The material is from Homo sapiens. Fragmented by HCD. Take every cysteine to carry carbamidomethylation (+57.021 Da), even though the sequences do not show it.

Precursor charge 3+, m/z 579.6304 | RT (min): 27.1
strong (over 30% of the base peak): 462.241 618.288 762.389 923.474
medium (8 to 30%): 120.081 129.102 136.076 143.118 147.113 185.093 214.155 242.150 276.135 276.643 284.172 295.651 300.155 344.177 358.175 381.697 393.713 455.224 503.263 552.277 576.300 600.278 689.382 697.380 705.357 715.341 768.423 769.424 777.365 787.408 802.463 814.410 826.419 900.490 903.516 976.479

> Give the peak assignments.
147.113 y(1)
284.172 y(2)
697.380 y(5)
826.419 y(6)
923.474 y(7)
462.241 y(7)++
455.224 b(4)
618.288 b(5)
715.341 b(6)
358.175 b(6)++
814.410 b(7)
129.102 y(1)-H2O
503.263 y(8)-NH3++
600.278 b(5)-H2O
185.093 a(2)
777.365 int(PENWLH)
136.076 Y immonium

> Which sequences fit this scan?
DPNKYPVPENWLHK
How sure: high
Next best: none close